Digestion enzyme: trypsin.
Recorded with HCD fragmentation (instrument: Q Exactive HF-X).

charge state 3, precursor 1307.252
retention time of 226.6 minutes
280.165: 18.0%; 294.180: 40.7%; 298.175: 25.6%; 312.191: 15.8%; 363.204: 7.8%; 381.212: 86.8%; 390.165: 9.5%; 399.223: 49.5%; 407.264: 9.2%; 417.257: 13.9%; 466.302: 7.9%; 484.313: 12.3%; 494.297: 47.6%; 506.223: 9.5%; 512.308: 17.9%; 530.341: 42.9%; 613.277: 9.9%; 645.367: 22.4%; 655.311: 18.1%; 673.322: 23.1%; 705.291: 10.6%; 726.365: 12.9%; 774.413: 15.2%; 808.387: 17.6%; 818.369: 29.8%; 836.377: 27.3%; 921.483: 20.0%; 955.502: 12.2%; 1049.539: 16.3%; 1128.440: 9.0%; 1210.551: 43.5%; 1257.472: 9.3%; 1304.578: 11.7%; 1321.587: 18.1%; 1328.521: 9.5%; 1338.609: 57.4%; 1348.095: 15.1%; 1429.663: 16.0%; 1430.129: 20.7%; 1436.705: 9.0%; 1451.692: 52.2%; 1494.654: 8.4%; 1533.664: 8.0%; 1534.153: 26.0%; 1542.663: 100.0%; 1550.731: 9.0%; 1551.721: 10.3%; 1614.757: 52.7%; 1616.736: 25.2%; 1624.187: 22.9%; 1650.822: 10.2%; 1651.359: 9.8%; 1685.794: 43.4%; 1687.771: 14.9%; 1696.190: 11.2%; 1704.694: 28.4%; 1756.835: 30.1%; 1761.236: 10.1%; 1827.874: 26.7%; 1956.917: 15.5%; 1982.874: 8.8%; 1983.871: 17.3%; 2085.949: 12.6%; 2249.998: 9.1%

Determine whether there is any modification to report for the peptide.
Yes, list carboxymethylation on C6 and carboxymethylation on C25.

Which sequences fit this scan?
SPLTIC[Carboxymethyl]YPEYSGSNTYEEAAAYIQC[Carboxymethyl]QFEDLNKR
Confidence: 0.99

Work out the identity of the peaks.
417.257 [y3+], 530.341 [y4+], 645.367 [y5+], 774.413 [y6+], 921.483 [y7+], 1049.539 [y8+], 1210.551 [y9+], 1338.609 [y10+], 1451.692 [y11+], 1614.757 [y12+], 1685.794 [y13+], 1756.835 [y14+], 1827.874 [y15+], 1956.917 [y16+], 2085.949 [y17+], 1304.578 [y22++], 1348.095 [y23++], 1542.663 [y26++], 1624.187 [y27++], 1704.694 [y28++], 1761.236 [y29++], 298.175 [b3+], 399.223 [b4+], 512.308 [b5+], 673.322 [b6+], 836.377 [b7+], 1321.587 [y10-NH3+], 1533.664 [y26-H2O++], 1534.153 [y26-NH3++], 1696.190 [y28-NH3++], 280.165 [b3-H2O+], 381.212 [b4-H2O+], 494.297 [b5-H2O+], 655.311 [b6-H2O+], 818.369 [b7-H2O+], 484.313 [a5+], 808.387 [a7+], 294.180 [internal-PLT-H2O], 312.191 [internal-PLT], 390.165 [internal-YPE]

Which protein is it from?
G protein subunit alpha i1 (GNAI1, F7IEH0, Callithrix jacchus), residues 281 to 313.